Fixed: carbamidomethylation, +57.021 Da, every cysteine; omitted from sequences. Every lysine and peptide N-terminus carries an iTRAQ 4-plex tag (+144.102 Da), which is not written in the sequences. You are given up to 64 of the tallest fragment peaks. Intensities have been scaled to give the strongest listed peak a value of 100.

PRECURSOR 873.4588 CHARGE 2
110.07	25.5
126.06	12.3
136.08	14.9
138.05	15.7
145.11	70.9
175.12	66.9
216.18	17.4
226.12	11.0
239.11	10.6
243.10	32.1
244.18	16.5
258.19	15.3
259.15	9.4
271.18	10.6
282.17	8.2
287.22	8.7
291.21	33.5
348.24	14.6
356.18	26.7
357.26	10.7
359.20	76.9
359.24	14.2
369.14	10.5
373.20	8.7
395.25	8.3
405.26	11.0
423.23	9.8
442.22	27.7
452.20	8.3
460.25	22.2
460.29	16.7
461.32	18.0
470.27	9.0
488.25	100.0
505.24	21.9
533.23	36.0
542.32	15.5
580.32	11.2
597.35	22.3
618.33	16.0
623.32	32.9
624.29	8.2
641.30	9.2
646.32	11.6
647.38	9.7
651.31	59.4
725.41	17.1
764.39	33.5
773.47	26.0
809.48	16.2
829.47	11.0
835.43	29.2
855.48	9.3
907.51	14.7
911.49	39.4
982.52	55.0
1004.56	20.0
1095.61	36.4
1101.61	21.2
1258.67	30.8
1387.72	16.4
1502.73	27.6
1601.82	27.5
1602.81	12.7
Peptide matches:
  VDEYLAWQHTALR	firm
PTMs: only the fixed ones | Formula: C77[13C]3H120N21[15N]O22 | Monoisotopic mass: 1744.9019 Da | Error: +0.7 ppm | Matched intensity: 61% | Bonds covered: 11 of 12 | Stretches of unproven order: A11-L12
Peak identities: 175.12 [y1+], 359.24 [y3+], 460.29 [y4+], 597.35 [y5+], 725.41 [y6+], 911.49 [y7+], 982.52 [y8+], 1095.61 [y9+], 1258.67 [y10+], 1387.72 [y11+], 1502.73 [y12+], 244.18 [b1+], 359.20 [b2+], 488.25 [b3+], 651.31 [b4+], 764.39 [b5+], 835.43 [b6+], 271.18 [y2-NH3+], 580.32 [y5-NH3+], 216.18 [a1+], 460.25 [a3+], 623.32 [a4+], 239.11 [internal-HT], 423.23 [internal-HTAL], 452.20 [internal-WQH], 110.07 [imm. H], 136.08 [imm. Y], 145.11 [tag ion]

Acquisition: In terms of species, the sample is from Mus musculus. Sample conditions: material: sperm; itraq mix: Cmtm4 knockout and wild type. Cleavage enzyme: trypsin. What were the spectra measured on? Q Exactive.